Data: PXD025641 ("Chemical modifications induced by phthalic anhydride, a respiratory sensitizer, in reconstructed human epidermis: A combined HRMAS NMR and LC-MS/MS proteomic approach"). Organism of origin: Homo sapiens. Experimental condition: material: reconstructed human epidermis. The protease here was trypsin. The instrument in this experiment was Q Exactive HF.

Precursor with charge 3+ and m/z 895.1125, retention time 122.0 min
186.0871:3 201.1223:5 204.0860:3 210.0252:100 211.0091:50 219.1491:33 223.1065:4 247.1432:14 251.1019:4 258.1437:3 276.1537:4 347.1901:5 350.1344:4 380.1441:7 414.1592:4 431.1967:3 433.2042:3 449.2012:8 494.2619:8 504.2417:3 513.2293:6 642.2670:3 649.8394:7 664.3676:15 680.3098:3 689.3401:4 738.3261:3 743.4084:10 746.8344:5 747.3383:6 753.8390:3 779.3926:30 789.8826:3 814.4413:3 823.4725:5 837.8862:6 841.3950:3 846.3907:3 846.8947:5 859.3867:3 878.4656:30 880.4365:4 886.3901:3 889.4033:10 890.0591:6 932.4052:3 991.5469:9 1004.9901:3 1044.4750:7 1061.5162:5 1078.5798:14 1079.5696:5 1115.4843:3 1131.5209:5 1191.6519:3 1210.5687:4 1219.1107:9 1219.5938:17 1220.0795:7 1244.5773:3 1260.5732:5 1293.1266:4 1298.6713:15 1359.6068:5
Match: VFSDINASHKDYDLSIVN[+0.9840]GLFAEK
Probability correct: 99%
Modified residues: deamidation on N18 | Theoretical neutral mass: 2682.3177 Da | Matched intensity: 41% | Cleavages seen: 12 of 23 | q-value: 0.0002 | From protein: Serpin B7 (SERPINB7, O75635) | Position in protein: 83-106 | Species: Homo sapiens | Stretches of unproven order: V1-F2, S3-D4, N6-D13, G19-L20, E23-K24
Assigned peaks: 276.15 -> y2, 347.19 -> y3, 494.26 -> y4, 664.37 -> y6, 779.39 -> y7, 878.47 -> y8, 991.55 -> y9, 1078.58 -> y10, 1191.65 -> y11, 1061.52 -> y19^2, 1219.11 -> y22^2, 247.14 -> b2, 449.20 -> b4, 746.83 -> b13^2, 846.89 -> b15^2, 258.14 -> y2-H2O, 1210.57 -> y22-NH3^2, 431.20 -> b4-H2O, 1359.61 -> b12-H2O, 680.31 -> b12-H2O^2, 738.33 -> b13-NH3^2, 837.89 -> b15-H2O^2, 219.15 -> a2, 350.13 -> FSD internal, 433.20 -> N[+0.9840]GLF internal, 747.34 -> b13^2 13C